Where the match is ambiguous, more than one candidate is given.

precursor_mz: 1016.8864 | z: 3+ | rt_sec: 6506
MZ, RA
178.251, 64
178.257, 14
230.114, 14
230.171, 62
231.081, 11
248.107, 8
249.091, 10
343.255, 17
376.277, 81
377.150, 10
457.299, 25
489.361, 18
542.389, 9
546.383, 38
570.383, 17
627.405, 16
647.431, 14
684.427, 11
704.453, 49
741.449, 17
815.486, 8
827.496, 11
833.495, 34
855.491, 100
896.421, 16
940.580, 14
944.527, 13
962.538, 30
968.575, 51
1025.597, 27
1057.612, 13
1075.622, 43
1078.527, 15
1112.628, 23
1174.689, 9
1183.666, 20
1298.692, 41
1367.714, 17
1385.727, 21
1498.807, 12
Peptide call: [TMT6plex]-LNLGGGNIGSADSIM[Oxidation]TQVLEEGTGIK[TMT6plex]
How sure: 99%
Modifications: a TMT 6/10/11-plex tag on the N-terminus, oxidation on M15 and a TMT 6/10/11-plex tag on K26; Matched intensity: 89%; Bonds covered: 23 of 25; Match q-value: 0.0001; Residues the ladder does not order: M15-Q17
Assigned peaks: int. TQ at 230.11, intact tag at 230.17, int. M[Oxidation]T-H2O at 231.08, int. M[Oxidation]T at 249.09, b1 at 343.26, y1 at 376.28, int. M[Oxidation]TQ at 377.15, b2 at 457.30, y2 at 489.36, a3 at 542.39, y3 at 546.38, b3 at 570.38, b4 at 627.41, y4 at 647.43, b5 at 684.43, y5 at 704.45, b6 at 741.45, y6-H2O at 815.49, a7 at 827.50, y6 at 833.50, b7 at 855.49, a8 at 940.58, y7-H2O at 944.53, y7 at 962.54, b8 at 968.58, b9 at 1025.60, y8-H2O at 1057.61, y8 at 1075.62, b10 at 1112.63, y9 at 1174.69, b11 at 1183.67, b12 at 1298.69, b13-H2O at 1367.71, b13 at 1385.73, b14 at 1498.81

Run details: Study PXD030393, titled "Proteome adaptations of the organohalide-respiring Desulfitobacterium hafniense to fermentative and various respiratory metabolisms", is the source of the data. Species sampled: Desulfitobacterium hafniense DCB-2. Enzyme used for proteolysis: trypsin. Which instrument and fragmentation? Orbitrap Fusion Lumos and HCD.